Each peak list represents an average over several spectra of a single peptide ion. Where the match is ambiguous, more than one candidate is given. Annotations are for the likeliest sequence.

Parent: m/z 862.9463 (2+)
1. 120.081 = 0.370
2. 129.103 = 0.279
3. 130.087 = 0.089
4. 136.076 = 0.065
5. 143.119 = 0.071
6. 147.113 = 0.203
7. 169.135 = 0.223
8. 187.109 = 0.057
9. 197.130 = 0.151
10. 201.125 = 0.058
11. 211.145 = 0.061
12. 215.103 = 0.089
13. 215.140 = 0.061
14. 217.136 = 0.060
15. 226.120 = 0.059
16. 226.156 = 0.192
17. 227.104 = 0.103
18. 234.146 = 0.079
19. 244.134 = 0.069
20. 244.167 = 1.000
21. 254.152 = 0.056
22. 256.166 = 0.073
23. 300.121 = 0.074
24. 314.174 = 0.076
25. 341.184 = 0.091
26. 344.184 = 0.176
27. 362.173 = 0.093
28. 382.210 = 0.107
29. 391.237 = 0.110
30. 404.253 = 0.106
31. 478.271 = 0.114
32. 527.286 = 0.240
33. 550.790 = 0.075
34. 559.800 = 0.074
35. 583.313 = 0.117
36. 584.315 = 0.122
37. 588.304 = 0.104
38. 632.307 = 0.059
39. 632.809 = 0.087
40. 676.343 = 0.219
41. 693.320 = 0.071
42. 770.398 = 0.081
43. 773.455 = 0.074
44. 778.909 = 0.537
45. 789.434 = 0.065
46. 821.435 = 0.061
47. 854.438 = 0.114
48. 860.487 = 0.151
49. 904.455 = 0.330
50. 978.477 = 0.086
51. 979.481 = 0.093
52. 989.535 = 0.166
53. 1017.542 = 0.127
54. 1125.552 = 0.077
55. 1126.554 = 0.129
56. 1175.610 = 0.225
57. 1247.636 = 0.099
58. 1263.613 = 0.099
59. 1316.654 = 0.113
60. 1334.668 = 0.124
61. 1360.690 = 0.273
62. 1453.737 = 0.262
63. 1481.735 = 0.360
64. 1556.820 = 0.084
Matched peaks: 147.113: y1, 244.167: y2, 391.237: y3, 478.271: y4, 821.435: y7, 676.343: b6, 789.434: b7, 904.455: b8, 1017.542: b9, 559.800: b10++, 1247.636: b11, 1334.668: b12, 1481.735: b13, 129.103: y1-H2O, 130.087: y1-NH3, 226.156: y2-H2O, 550.790: b10-H2O++, 1316.654: b12-H2O, 989.535: a9, 1453.737: a13, 854.438: precursor-NH3++, 344.184: internal ITE, 120.081: imm. F, 136.076: imm. Y
Putative peptide: RYLAGDIDITESFPK
ID confidence: 99%
Mods: none
Formula: C78H121N19O25
Monoisotopic mass: 1723.8781 Da
Cleavages seen: 9 of 14
Protein: Periplasmic murein peptide-binding protein MppA (mppA, P77348)
Position in protein: 256-270
Organism: Escherichia coli

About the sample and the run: This one is from Escherichia coli. Fragmented using HCD.